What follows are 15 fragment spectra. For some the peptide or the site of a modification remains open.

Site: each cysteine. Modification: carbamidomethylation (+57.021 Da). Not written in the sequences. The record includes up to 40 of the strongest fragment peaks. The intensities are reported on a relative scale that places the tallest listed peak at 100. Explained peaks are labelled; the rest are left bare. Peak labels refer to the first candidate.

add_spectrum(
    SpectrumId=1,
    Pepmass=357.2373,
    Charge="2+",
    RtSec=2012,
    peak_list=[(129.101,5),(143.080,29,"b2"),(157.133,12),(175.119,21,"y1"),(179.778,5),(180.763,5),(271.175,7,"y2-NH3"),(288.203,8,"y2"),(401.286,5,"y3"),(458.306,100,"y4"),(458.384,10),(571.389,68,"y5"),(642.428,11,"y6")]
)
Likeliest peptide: AAIGLLR (confidence 0.75) or AALGILR (confidence 0.20)
Leucine and isoleucine cannot be told apart here.

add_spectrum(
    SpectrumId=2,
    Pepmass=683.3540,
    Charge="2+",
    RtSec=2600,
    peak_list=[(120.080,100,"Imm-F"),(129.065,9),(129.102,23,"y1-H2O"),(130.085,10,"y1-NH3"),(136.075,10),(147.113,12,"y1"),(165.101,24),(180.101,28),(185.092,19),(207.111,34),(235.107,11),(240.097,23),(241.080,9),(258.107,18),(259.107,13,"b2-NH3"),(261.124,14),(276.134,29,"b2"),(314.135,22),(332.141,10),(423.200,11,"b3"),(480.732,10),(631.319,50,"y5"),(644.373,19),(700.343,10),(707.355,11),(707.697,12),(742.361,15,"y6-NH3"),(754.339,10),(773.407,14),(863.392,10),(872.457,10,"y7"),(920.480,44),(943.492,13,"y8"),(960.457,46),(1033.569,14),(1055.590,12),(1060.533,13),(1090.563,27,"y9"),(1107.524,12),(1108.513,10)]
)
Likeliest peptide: FQFAIQPCVQK (confidence 0.95)
Mods: only the fixed ones | Calculated monoisotopic mass: 1364.6911 Da | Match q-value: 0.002 | Taxon: Caenorhabditis elegans

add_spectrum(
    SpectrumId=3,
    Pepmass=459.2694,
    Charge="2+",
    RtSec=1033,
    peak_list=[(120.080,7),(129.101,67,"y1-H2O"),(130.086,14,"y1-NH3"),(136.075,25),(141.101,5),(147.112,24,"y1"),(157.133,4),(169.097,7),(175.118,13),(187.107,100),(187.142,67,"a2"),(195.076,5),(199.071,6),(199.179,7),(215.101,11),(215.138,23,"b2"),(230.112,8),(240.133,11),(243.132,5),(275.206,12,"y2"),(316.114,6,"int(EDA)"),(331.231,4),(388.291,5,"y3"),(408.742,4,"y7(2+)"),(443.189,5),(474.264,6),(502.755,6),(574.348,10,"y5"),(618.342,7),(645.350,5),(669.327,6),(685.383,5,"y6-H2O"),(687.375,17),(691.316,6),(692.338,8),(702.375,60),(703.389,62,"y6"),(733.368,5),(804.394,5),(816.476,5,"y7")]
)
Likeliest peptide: TLEDAIKK (confidence 0.95)
Mods: none | Calculated monoisotopic mass: 916.5229 Da | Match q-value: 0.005 | Taxon: Caenorhabditis elegans

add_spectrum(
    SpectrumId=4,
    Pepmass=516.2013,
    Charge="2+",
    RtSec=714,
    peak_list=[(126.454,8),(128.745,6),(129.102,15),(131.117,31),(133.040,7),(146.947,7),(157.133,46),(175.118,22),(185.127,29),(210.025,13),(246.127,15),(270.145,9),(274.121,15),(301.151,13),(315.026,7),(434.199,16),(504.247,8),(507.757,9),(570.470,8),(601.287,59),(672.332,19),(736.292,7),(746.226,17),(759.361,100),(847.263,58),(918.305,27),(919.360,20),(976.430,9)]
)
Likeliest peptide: not identified

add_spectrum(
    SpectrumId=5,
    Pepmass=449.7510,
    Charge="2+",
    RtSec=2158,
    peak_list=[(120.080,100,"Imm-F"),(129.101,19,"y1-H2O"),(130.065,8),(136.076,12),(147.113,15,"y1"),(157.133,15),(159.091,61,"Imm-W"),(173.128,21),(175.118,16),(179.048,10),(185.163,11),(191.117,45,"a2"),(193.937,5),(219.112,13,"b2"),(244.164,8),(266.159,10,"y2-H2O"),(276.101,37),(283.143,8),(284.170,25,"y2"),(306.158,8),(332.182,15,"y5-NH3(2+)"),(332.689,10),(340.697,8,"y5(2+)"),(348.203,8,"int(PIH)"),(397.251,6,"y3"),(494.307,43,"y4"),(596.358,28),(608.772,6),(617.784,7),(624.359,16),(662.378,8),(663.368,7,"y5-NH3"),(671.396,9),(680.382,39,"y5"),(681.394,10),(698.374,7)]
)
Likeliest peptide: AFWPIHK (confidence 0.90)
Mods: none | Calculated monoisotopic mass: 897.4861 Da | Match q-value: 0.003 | Taxon: Caenorhabditis elegans

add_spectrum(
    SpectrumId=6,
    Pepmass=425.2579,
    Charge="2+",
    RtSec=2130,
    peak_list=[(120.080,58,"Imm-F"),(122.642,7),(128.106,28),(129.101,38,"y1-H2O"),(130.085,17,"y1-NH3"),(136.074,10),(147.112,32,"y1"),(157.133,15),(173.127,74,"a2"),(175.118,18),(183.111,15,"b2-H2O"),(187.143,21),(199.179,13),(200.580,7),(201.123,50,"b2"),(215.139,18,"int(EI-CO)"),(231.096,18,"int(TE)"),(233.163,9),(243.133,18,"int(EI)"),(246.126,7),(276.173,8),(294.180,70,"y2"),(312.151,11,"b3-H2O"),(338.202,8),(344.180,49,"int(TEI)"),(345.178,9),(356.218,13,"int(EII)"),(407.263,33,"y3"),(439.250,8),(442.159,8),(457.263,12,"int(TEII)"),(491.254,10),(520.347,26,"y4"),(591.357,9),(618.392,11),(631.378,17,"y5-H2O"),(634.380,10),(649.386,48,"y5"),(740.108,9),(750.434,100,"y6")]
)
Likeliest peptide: VTEIIFK (confidence 0.85) or TVELLFK (confidence 0.10)
More than one peptide fits the precursor and some of the fragments.
Mods: none | Calculated monoisotopic mass: 848.5008 Da | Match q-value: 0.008 | Taxon: Caenorhabditis elegans

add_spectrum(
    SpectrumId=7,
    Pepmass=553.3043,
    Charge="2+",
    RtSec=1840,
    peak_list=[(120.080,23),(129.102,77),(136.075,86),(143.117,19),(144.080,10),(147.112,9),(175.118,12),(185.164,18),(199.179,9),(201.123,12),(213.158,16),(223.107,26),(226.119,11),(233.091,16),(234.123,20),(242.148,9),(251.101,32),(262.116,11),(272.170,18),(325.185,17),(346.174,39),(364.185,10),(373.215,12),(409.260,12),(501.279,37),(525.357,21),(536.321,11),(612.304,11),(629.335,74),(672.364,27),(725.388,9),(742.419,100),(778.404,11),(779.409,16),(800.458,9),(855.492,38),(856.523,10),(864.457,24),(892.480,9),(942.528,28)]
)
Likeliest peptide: unidentified

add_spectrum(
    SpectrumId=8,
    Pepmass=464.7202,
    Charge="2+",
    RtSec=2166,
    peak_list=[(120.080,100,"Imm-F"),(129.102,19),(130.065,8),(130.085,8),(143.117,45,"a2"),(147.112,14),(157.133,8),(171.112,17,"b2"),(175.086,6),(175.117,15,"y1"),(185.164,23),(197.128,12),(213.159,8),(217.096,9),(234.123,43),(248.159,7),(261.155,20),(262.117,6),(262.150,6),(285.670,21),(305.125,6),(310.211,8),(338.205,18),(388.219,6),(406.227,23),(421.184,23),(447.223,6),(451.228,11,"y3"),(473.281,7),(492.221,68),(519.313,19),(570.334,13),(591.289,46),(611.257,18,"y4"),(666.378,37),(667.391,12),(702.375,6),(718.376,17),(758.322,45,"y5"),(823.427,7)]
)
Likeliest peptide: AVFCFER (confidence 0.75)

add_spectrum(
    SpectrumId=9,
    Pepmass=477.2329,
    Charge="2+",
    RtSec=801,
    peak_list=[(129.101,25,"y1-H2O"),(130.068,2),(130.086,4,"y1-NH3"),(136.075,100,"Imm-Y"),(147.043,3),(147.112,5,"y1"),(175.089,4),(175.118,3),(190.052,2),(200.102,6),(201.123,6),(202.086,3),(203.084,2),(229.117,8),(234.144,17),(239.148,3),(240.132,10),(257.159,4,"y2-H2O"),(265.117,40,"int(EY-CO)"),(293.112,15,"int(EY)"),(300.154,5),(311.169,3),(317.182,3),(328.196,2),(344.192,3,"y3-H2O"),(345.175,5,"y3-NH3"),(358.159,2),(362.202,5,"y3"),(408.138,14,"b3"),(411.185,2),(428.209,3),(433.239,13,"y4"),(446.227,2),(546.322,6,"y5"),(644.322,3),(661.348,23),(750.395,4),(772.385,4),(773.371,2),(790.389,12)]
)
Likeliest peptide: DEYIASQK (confidence 0.80)

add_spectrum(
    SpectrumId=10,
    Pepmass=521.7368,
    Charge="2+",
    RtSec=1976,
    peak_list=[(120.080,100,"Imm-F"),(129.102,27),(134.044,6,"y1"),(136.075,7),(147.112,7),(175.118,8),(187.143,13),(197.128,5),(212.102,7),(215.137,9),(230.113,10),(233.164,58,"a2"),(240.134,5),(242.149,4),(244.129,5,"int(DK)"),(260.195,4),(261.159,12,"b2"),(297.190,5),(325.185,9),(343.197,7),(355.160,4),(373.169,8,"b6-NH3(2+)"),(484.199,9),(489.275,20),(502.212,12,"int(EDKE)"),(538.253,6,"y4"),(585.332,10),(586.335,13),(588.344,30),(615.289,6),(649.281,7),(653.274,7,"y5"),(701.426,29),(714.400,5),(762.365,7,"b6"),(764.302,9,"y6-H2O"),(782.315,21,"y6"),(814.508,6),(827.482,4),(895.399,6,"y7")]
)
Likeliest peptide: FLEDKEFD (confidence 0.90)
Mods: none | Calculated monoisotopic mass: 1041.4655 Da | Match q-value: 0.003 | Taxon: Caenorhabditis elegans

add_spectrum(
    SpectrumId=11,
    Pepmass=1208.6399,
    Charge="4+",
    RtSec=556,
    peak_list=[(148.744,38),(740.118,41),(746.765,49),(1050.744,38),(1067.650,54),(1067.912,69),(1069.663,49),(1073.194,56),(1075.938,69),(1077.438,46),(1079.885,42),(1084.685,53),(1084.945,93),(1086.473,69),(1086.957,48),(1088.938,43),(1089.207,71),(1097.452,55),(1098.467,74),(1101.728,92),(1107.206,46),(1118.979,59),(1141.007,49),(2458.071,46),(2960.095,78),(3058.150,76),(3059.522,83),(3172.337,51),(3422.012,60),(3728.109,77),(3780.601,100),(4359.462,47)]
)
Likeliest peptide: no peptide assigned

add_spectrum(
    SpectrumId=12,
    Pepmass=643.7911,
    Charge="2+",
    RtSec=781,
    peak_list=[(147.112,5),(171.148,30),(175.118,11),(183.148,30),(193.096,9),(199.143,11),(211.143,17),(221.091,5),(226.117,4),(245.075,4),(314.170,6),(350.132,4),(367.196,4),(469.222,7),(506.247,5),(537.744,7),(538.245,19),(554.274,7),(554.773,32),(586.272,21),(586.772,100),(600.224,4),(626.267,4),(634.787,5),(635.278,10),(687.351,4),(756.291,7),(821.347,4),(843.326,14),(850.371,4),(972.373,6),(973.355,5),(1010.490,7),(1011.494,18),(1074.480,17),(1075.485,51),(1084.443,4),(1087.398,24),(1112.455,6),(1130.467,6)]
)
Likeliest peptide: no confident match

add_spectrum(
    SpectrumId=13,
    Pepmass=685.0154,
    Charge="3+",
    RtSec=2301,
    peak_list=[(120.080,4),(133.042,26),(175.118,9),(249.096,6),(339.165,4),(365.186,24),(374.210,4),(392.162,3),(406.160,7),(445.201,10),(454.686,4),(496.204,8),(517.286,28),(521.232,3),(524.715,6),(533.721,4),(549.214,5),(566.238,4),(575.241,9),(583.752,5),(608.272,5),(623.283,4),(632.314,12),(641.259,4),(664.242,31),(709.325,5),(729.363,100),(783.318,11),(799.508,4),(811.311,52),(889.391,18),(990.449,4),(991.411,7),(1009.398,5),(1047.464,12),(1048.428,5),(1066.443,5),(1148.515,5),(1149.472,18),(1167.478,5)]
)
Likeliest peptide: unidentified

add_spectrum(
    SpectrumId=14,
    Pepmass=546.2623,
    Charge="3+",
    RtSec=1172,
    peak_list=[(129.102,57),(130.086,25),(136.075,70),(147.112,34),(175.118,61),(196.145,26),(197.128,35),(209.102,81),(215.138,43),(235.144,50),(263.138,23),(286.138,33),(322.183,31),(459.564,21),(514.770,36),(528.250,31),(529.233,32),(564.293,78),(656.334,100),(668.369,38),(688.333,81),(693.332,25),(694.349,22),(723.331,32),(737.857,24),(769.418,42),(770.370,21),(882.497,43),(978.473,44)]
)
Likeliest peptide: unassigned

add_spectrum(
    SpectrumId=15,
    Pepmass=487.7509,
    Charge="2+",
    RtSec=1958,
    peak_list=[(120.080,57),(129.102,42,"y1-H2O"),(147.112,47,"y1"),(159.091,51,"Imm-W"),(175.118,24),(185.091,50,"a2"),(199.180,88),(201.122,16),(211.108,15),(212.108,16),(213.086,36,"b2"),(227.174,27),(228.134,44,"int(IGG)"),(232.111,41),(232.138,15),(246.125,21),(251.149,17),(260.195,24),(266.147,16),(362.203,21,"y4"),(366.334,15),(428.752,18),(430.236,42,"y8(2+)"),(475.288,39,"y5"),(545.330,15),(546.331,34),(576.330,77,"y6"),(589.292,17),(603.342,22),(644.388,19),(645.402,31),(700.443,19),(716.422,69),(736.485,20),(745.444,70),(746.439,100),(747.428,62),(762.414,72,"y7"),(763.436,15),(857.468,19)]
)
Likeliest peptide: DPWTIGGTK (confidence 0.98)
Mods: none | Calculated monoisotopic mass: 973.4869 Da | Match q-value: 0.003 | Taxon: Caenorhabditis elegans

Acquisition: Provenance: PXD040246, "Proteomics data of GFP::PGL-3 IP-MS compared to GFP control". The biological source of the sample is Caenorhabditis elegans. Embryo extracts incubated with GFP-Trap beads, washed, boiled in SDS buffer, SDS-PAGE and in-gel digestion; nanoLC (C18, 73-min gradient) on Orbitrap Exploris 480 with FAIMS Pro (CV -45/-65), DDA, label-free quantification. Sample details: material: embryos; treatment: heat stress (26 °C); extract: GFP-Trap immunoprecipitation. Proteolytic enzyme: trypsin. Instrument: Orbitrap Exploris 480; fragmentation: HCD.